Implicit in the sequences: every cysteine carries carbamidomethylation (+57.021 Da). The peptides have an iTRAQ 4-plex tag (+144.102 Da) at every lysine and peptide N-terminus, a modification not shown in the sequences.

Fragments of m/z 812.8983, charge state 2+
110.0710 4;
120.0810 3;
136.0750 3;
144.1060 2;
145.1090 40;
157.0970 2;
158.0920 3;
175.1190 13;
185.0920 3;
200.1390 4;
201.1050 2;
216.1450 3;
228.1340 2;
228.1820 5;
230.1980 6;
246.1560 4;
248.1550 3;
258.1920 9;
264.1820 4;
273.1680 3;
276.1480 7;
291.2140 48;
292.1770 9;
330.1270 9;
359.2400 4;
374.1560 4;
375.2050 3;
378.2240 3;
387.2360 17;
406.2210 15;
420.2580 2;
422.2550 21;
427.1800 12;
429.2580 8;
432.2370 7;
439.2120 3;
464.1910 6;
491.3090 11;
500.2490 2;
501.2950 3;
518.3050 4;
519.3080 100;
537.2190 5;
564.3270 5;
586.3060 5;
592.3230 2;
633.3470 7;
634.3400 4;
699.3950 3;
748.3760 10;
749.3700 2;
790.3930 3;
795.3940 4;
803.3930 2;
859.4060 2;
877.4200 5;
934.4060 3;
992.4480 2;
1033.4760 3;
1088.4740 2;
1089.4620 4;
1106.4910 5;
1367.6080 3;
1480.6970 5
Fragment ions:
120.0810	imm(F)
145.1090	intact tag
200.1390	int. NL-CO
228.1340	int. NL
264.1820	a1
291.2140	y1
292.1770	b1
378.2240	a2
406.2210	b2
422.2550	y2
439.2120	y6++
491.3090	a3
501.2950	b3-H2O
519.3080	b3
633.3470	b4
634.3400	y4
748.3760	b5
859.4060	b6-H2O
877.4200	b6
992.4480	y7
1088.4740	b8-H2O
1089.4620	b8-NH3
1106.4910	b8
Proposed peptides:
1) FNLNDENDPMK [confident, 99%]
Molecular formula: C64[13C]6H109N17[15N]2O23S
Bonds covered: 10 of 10
Order not fixed by the main ion series: none

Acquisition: The material is from Mus musculus. Recorded for this sample: material: sperm; itraq mix: Cmtm4 knockout and wild type. Proteins were subjected to digestion with trypsin. The data come from Q Exactive.